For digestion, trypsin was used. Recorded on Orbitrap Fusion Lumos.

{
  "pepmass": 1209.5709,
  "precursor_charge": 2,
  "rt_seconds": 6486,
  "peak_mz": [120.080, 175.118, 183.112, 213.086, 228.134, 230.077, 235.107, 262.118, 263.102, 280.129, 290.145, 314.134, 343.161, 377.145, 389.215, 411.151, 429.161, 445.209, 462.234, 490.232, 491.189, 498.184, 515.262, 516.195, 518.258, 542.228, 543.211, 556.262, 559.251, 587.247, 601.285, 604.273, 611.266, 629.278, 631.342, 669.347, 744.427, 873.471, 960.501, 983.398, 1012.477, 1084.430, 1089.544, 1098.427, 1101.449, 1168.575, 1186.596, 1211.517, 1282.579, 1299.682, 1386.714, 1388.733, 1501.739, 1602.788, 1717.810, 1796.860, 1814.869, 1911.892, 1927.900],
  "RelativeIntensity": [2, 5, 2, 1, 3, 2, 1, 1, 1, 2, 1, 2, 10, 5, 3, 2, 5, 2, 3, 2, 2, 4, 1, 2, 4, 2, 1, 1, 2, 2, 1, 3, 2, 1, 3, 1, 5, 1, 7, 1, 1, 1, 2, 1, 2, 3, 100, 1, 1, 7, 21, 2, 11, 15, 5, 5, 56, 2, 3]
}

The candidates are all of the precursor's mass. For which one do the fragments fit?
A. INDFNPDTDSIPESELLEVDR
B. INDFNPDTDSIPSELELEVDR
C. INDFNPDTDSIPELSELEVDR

INDFNPDTDSIPESELLEVDR, choice A. Matched b and y ions per candidate: 20 for A, 18 for B and 18 for C.

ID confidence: very high
Explained peaks: 175.118 = y1; 290.145 = y2; 389.215 = y3; 518.258 = y4; 631.342 = y5; 744.427 = y6; 873.471 = y7; 960.501 = y8; 1089.544 = y9; 1186.596 = y10; 1299.682 = y11; 1386.714 = y12; 1501.739 = y13; 1602.788 = y14; 1717.810 = y15; 1814.869 = y16; 228.134 = b2; 343.161 = b3; 490.232 = b4; 604.273 = b5; 1796.860 = y16-H2O; 1911.892 = y17-NH3; 587.247 = b5-NH3; 1101.449 = b10-H2O; 462.234 = a4; 213.086 = internal-PD; 230.077 = internal-ND; 235.107 = internal-DF-CO; 262.118 = internal-FN; 263.102 = internal-DF; 314.134 = internal-PDT; 377.145 = internal-NDF; 429.161 = internal-PDTD; 491.189 = internal-NDFN; 516.195 = internal-PDTDS; 556.262 = internal-PESEL; 629.278 = internal-PDTDSI; 669.347 = internal-PESELL; 120.080 = imm(F)